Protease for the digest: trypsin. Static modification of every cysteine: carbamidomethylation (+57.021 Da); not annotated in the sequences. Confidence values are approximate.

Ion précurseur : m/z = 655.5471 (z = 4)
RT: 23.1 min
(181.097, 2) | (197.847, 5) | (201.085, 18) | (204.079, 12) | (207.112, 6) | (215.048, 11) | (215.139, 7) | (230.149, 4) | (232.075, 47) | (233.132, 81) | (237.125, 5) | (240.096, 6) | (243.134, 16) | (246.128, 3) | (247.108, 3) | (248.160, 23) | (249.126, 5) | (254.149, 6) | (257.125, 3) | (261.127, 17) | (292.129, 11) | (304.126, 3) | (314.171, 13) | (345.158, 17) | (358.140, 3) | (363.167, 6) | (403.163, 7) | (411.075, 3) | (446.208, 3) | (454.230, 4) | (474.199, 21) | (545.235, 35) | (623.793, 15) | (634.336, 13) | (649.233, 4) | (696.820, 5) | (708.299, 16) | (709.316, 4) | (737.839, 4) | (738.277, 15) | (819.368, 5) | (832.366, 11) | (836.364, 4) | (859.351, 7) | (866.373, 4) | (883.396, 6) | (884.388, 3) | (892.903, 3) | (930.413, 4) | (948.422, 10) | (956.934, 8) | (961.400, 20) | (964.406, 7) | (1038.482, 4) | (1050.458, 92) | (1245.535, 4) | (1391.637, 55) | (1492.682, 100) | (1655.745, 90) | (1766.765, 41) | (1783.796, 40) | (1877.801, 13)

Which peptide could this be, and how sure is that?
ACIEAYQQYTGEEGGRGDKEETK (confidence 0.99)

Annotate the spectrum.
int. EA 201.085 | a2 204.079 | int. IE-CO 215.139 | y2-H2O 230.149 | b2 232.075 | int. IE 243.134 | y2 248.160 | int. QQ 257.125 | int. YQ 292.129 | int. IEA 314.171 | b3 345.158 | int. AYQ 363.167 | int. CIE 403.163 | a4 446.208 | b4 474.199 | b5 545.235 | y5 634.336 | b6 708.299 | y14-H2O 2+ 737.839 | y15-H2O 2+ 819.368 | b7 836.364 | y16-H2O 2+ 883.396 | b8 964.406 | y13 1391.637 | y14 1492.682 | y15 1655.745 | y16-NH3 1766.765 | y16 1783.796

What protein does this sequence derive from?
5',5'''-P-1,P-4-tetraphosphate phosphorylase 2 (SMACR_12879, A0A8S8ZGK1), residues 156 to 178.